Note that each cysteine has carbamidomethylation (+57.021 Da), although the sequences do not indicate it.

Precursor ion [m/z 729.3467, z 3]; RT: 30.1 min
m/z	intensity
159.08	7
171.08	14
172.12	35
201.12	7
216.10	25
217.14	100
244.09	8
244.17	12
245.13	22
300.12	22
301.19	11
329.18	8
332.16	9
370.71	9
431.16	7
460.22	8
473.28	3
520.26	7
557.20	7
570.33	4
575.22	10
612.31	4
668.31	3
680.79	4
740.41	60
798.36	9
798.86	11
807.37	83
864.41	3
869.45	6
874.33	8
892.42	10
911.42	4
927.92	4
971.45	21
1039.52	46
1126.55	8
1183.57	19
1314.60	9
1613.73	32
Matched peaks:
y4	473.28
y5	570.33
y7	740.41
y7 2+	370.71
y8	869.45
y10	1039.52
y10 2+	520.26
y11	1126.55
y12	1183.57
y13	1314.60
y16	1613.73
y16 2+	807.37
y18 2+	892.42
y19 2+	927.92
y20 2+	971.45
b2	245.13
b3	332.16
b5	460.22
y16-H2O 2+	798.36
y16-NH3 2+	798.86
a2	217.14
int SA	159.08
int P[Oxidation]G	171.08
int IS	201.12
int SAG	216.10
int P[Oxidation]GE	300.12
int ISAG	329.18
int P[Oxidation]GEM	431.16
int P[Oxidation]GEMGS	575.22
Proposed sequence: MISAGLP[Oxidation]GEMGSP[Oxidation]GEP[Oxidation]GPP[Oxidation]GRK - fair, 70%

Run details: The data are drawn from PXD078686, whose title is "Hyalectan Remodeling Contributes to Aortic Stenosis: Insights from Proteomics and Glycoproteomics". Taxon: Homo sapiens. Conditions of this sample: material: aortic valve leaflet; extract: 4 M guanidine hydrochloride extract (core matrisome), deglycosylated. The sample was digested using trypsin. For these measurements the instrument was Q Exactive HF and fragmentation was done by HCD.